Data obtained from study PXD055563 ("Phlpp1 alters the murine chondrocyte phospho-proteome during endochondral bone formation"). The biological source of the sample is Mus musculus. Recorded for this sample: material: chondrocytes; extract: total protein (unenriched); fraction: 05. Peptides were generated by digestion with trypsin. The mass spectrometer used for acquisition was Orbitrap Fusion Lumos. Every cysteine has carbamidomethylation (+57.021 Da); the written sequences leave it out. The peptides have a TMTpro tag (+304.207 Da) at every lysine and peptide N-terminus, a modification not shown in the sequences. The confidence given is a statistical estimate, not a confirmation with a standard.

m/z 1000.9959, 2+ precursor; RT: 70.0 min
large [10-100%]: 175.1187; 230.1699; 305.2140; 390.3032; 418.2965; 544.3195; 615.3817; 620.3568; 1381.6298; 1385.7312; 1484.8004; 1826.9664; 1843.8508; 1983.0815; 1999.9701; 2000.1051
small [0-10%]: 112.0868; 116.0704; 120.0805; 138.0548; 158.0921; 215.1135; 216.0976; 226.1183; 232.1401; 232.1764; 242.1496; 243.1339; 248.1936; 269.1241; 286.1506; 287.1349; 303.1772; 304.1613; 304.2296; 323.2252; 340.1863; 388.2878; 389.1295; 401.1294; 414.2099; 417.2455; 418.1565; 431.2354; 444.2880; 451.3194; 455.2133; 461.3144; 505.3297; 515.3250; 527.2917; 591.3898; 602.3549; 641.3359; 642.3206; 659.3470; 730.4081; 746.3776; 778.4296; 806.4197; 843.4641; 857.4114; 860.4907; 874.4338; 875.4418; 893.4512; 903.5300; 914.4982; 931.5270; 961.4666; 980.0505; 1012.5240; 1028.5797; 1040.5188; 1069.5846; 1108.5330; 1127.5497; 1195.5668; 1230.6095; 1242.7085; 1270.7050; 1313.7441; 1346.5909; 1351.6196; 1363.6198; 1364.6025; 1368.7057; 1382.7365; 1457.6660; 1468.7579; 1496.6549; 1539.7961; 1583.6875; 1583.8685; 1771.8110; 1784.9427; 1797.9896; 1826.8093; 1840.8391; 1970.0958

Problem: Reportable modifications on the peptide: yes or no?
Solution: No modification to report.

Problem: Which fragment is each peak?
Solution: 175.1187 (y1 +R), 232.1401 (y2 +G), 303.1772 (y3 +A), 431.2354 (y4 +Q), 544.3195 (y5 +L), 659.3470 (y6 +D), 746.3776 (y7 +S), 874.4338 (y8 +Q), 961.4666 (y9 +S), 1108.5330 (y10 +F), 1195.5668 (y11 +S), 1381.6298 (y13 +GE), 1496.6549 (y14 +D), 1583.6875 (y15 +S), 418.2965 (b1 +L), 505.3297 (b2 +S), 620.3568 (b3 +D), 806.4197 (b5 +GE), 893.4512 (b6 +S), 1040.5188 (b7 +F), 1127.5497 (b8 +S), 1457.6660 (b11 +QSD), 158.0921 (y1-NH3), 215.1135 (y2-NH3), 286.1506 (y3-NH3), 414.2099 (y4-NH3), 527.2917 (y5-NH3), 641.3359 (y6-H2O), 642.3206 (y6-NH3), 857.4114 (y8-NH3), 1363.6198 (y13-H2O), 1364.6025 (y13-NH3), 875.4418 (b6-H2O), 390.3032 (a1), 778.4296 (a5), 1012.5240 (a7), 389.1295 (internal SDGE), 418.1565 (internal SQSD), 112.0868 (immonium R-NH3), 120.0805 (immonium F), 305.2140 (cleaved tag)

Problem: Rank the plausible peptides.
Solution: LSDGESFSQSDLQAGR - 99%

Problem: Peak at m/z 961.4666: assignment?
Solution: The ion observed at m/z 961.4666 is y9. It represents the last 9 residues (SQSDLQAGR), charge 1+.